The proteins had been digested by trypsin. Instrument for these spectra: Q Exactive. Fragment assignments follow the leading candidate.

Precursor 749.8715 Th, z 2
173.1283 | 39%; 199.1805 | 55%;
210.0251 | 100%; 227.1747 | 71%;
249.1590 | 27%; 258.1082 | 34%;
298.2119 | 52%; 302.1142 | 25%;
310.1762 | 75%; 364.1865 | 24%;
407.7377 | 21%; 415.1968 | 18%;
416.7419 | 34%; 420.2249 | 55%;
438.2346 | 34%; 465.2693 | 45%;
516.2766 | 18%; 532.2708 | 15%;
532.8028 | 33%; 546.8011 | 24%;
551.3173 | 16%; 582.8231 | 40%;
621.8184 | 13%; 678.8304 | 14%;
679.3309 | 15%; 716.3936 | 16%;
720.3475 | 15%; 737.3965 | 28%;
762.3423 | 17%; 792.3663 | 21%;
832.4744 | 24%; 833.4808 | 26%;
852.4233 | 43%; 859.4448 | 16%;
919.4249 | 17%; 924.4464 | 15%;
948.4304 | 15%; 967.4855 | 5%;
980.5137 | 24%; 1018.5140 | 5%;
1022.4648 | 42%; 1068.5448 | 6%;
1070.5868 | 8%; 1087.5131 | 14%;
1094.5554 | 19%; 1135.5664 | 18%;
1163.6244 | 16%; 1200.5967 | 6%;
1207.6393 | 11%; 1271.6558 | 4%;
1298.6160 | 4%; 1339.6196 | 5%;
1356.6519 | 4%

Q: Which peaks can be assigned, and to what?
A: 310.1762 y2, 420.2249 y3-H2O, 852.4233 y6, 438.2346 y3, 258.1082 b2, 737.3965 y5, 980.5137 y7, 1094.5554 y8, 415.1968 internal DWI, 762.3423 b6, 551.3173 y4, 679.3309 y10 2+ M+1, 948.4304 b7, 678.8304 y10 2+, 1339.6196 y10-NH3, 1356.6519 y10

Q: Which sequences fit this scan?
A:
#1 (+43.01)-VDFNKDWIQYK, 0.90

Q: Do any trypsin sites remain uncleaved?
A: Count: 1. Location: after K5.

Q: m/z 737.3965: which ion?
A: It is y5 at m/z 737.3965: the last 5 residues (WIQYK), charge 1+.

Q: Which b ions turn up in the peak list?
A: b2, b6 and b7.